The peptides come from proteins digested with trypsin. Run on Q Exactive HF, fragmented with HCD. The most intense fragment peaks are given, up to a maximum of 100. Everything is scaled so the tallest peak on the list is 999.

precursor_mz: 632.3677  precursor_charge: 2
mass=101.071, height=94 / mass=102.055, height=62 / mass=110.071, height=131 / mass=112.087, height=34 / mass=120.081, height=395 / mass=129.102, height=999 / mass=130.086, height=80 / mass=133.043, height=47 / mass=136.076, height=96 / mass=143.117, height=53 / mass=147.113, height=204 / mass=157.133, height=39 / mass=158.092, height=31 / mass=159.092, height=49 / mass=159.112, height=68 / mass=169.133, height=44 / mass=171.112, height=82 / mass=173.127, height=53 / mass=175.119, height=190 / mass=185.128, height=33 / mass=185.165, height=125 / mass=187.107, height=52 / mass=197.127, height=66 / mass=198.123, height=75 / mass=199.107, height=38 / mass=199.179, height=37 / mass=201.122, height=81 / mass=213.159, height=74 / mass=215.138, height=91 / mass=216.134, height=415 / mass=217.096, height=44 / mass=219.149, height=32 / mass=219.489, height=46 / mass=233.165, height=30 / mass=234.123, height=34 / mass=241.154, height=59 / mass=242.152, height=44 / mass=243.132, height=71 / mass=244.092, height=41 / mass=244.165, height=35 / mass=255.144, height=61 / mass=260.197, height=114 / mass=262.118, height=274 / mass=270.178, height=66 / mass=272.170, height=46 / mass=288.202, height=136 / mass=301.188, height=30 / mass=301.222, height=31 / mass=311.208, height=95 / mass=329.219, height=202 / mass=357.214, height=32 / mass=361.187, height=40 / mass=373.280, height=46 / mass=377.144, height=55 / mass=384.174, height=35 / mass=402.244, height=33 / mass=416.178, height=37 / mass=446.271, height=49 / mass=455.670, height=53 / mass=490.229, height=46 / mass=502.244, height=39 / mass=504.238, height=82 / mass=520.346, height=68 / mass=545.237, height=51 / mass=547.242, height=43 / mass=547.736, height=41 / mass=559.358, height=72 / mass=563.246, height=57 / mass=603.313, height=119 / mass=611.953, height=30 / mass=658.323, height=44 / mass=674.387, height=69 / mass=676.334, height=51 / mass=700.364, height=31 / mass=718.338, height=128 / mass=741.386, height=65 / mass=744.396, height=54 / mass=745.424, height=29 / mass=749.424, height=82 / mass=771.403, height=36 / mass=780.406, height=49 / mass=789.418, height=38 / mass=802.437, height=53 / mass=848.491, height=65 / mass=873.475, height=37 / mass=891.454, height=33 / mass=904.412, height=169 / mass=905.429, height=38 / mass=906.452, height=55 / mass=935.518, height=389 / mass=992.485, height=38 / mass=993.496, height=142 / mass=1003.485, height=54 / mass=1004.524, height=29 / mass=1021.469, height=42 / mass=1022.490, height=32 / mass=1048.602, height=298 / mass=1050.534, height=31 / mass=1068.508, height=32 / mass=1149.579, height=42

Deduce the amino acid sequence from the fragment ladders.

The precursor appears at m/z 632.3677 with charge 2+; its neutral mass is 1262.721 Da.

The y series is read from the C-terminus and starts from water plus a proton (19.018):
y1 147.113: +128.095 = K
y2 260.197: +113.084 = L/I
y3 373.280: +113.083 = L/I
y4 520.346: +147.066 = F
y6 749.424: +229.078 = a gap that fits D + N (order open)
y7 848.491: +99.067 = V
y8 935.518: +87.027 = S
y9 1048.602: +113.084 = L/I
Remainder from the last y ion to MH+: 215.13 = a gap that fits K + S (order open)

b series (read from the N-terminus; start 1.007, a proton):
b2 216.134: +215.127 = a gap that fits K + S (order open)
b3 329.219: +113.085 = L/I
b(n) 744.396: +415.177 = a gap that this step does not resolve
b(n) 891.454: +147.058 = F
Difference between MH+ less water and the last b ion: 354.26 = a gap that this step does not resolve

Result: {215.127}LSV{229.078}FLLK, incomplete where a mass is shown. Any L could be I.

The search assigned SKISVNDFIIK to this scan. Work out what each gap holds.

The gap of 215.127 is SK, calculated 215.127.
The gap of 229.078 is ND, calculated 229.070.
Total: 1262.723 Da calculated, 1262.721 Da from the precursor.

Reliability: firm, 99%
Identified fragments:
120.08,imm. F
129.10,y1-H2O
130.09,y1-NH3
147.11,y1
198.12,b2-H2O
199.11,b2-NH3
216.13,b2
260.20,y2
301.22,a3
311.21,b3-H2O
329.22,b3
373.28,y3
377.14,int(NDF)
416.18,int(SVND)
490.23,int(NDFI)
520.35,y4
744.40,b7
749.42,y6
848.49,y7
891.45,b8
935.52,y8
1048.60,y9